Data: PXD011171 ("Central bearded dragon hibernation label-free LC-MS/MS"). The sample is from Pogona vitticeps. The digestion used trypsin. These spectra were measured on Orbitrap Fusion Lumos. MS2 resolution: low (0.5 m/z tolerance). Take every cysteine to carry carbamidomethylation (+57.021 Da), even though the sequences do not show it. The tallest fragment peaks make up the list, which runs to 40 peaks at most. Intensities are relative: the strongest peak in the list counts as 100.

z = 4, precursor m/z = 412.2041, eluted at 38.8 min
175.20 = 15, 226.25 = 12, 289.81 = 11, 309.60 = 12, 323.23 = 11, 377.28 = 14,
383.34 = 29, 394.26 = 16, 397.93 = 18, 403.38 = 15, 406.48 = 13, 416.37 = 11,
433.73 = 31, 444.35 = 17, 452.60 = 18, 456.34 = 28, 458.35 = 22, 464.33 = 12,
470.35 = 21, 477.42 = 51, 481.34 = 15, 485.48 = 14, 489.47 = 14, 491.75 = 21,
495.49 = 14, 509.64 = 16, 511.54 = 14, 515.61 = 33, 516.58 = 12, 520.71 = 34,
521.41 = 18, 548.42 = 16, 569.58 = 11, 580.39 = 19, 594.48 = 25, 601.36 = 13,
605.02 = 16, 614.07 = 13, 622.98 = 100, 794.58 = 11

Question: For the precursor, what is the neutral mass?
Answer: 1644.787 Da, the result of (m/z minus 1.00728) times 4.

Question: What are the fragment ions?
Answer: y1 175.20, y7(3+) 289.81, y6(2+) 383.34, y7(2+) 433.73, y8(2+) 477.42, y14(3+) 515.61, y9(2+) 520.71, y10(2+) 594.48, y5-NH3 601.36, y11(2+) 622.98

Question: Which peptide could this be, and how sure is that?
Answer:
  TGDKGFSSTFTGERR 0.99

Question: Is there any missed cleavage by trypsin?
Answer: 2, located after K4 and R14.

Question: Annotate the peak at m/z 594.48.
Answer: You are looking at y10(2+) at m/z 594.48, which corresponds to the last 10 residues (FSSTFTGERR), charge 2+.

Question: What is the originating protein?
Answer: Corrinoid adenosyltransferase MMAB (MMAB, A0A6J0UBW0), residues 56 to 70.

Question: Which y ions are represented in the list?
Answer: y1, y6, y7, y8, y9, y10, y11 and y14.